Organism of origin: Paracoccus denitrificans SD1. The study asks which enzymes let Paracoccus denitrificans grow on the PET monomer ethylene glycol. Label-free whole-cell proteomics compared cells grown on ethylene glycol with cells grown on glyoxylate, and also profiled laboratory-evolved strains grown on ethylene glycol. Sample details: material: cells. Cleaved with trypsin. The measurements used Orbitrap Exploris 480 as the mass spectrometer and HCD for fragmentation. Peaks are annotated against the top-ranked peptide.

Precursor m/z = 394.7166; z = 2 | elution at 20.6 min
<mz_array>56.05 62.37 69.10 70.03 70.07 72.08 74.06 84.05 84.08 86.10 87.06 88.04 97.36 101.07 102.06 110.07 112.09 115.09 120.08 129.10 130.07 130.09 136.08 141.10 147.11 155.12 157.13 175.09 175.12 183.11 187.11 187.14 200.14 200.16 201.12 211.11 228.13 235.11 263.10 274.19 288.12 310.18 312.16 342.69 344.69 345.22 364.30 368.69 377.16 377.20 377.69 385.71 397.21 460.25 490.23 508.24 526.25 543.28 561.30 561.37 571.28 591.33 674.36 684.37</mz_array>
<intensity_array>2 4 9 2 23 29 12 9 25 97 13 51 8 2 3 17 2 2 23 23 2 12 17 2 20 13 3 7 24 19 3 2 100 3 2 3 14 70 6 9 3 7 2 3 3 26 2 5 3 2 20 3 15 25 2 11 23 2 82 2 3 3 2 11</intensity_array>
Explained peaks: 175.12 y1 +R | 274.19 y2 +V | 345.22 y3 +A | 460.25 y4 +D | 561.30 y5 +T | 228.13 b2 +NL | 543.28 y5-H2O | 211.11 b2-NH3 | 312.16 b3-NH3 | 87.06 a1 | 200.14 a2 | 385.71 prec-H2O(2+) | 288.12 internal TDA | 72.08 imm(V) | 74.06 imm(T) | 86.10 imm(L/I) | 88.04 imm(D) | 112.09 imm(R-NH3)
Assignment: NLTDAVR
Probability: 98%
Modified residues: none
Molecular formula: C32H57N11O12
Theoretical neutral mass: 787.4188 Da
Precursor error: -0.2 ppm
Share of listed intensity explained: 52%
Cleavages seen: 5 of 6
Species: Paracoccus denitrificans
Residues whose order the peaks leave open: N1-L2